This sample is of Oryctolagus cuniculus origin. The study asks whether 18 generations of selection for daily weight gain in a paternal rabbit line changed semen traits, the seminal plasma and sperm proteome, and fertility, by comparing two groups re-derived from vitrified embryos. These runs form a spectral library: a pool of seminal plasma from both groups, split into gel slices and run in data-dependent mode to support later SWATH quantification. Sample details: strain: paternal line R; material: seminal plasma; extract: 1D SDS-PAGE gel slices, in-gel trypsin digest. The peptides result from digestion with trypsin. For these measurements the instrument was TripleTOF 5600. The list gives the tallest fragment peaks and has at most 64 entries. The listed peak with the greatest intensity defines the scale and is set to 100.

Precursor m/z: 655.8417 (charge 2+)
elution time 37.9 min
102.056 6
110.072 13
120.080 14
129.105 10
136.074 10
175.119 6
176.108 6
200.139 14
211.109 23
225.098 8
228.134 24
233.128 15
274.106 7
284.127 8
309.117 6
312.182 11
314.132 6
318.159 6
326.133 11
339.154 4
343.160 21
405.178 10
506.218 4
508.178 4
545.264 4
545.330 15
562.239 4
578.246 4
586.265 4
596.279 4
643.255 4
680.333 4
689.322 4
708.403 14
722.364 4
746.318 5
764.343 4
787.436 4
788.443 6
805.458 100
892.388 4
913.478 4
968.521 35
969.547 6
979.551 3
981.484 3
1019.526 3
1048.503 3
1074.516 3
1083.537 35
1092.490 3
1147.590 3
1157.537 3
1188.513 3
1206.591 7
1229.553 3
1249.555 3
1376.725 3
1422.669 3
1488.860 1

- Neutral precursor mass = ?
  The value is 1309.669 Da, the product of (m/z − 1.00728) and 2.

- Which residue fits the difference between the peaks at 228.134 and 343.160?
  Difference 115.026, in line with aspartate (D) (residue mass 115.027).

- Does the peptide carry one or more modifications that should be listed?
  No reportable modification.

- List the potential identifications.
  NLDYPYGSILR (0.99)

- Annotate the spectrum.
  136.074 (immonium Y), 175.119 (y1), 200.139 (a2), 211.109 (b2-NH3), 228.134 (b2), 326.133 (b3-NH3), 343.160 (b3), 405.178 (int. PYGS), 506.218 (b4), 545.330 (y5), 708.403 (y6), 787.436 (y7-H2O), 788.443 (y7-NH3), 805.458 (y7), 892.388 (b8-H2O), 968.521 (y8), 1083.537 (y9)

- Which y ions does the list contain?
  y1, y5, y6, y7, y8 and y9.

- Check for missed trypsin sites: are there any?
  No site was missed.

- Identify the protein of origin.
  N-acylethanolamine-hydrolyzing acid amidase (NAAA, G1T7U7), residues 144 to 154.

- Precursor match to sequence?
  Calculated m/z 655.8406 implies an error of +1.7 ppm.